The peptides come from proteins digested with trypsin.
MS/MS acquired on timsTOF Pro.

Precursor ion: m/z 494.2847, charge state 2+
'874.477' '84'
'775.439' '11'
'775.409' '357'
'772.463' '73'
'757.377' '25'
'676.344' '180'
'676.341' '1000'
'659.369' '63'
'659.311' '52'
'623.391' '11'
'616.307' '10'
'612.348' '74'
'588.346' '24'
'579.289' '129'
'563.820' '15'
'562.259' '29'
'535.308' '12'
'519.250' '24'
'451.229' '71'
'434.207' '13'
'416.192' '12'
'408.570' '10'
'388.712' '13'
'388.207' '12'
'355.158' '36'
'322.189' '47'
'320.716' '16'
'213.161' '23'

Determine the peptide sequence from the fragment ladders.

Precursor m/z 494.2847, charge 2+, neutral mass 986.555 Da.

The y series goes from the C-terminus, and its starting value is water plus a proton (19.018):
y2 322.189: +303.171 = a gap consistent with F + R
y3 451.229: +129.040 = E
y4 579.289: +128.060 = Q
y5 676.341: +97.052 = P
y6 775.409: +99.068 = V
y7 874.477: +99.068 = V
Remaining mass between the last y ion and MH+: 113.09 = L/I

That gives LVVPQE<303.171>; these steps do not settle the rest. L stands for leucine or isoleucine, which have the same mass.

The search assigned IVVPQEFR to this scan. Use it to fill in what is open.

Gap 303.171 -> FR (303.170)
Calculated mass 986.555 Da; observed 986.555 Da.

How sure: firm
Matched peaks: y5 at 676.34, y6 at 775.41, y4 at 579.29, y7 at 874.48, y3 at 451.23, y5-17 at 659.31, y2 at 322.19, int. PQE at 355.16, y4-17 at 562.26, b2 at 213.16, y3-17 at 434.21, y6(2+) at 388.21